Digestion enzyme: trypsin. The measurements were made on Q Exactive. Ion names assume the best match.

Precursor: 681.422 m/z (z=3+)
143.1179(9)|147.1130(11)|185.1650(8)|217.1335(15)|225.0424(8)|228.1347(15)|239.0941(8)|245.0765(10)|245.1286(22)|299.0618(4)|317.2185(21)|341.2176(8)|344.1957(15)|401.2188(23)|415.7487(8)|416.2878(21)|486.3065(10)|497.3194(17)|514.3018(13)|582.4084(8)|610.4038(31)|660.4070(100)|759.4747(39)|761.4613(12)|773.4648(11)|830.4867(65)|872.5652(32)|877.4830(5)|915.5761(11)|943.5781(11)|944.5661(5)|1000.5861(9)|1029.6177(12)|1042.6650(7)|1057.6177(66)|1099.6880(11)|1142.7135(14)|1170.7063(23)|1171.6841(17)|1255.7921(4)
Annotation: 147.1130 [y1] | 217.1335 [int PF-CO] | 228.1347 [int NL] | 245.1286 [int PF] | 317.2185 [y3] | 341.2176 [int NLL] | 344.1957 [int VPF] | 401.2188 [int PFVG] | 415.7487 [b7++] | 416.2878 [y4] | 497.3194 [b4] | 514.3018 [int PFVGI] | 582.4084 [a5] | 610.4038 [b5] | 660.4070 [y6] | 759.4747 [y7] | 773.4648 [b6] | 830.4867 [b7] | 872.5652 [y8] | 915.5761 [a8] | 943.5781 [b8] | 1000.5861 [b9] | 1029.6177 [a10] | 1042.6650 [y10] | 1057.6177 [b10] | 1099.6880 [y11] | 1170.7063 [b11]
Proposed peptide: RNLLIYGLGGILVPFVGIK
Conf.: high
Formula: C99H164N24O22; Calculated mass: 2041.2452 Da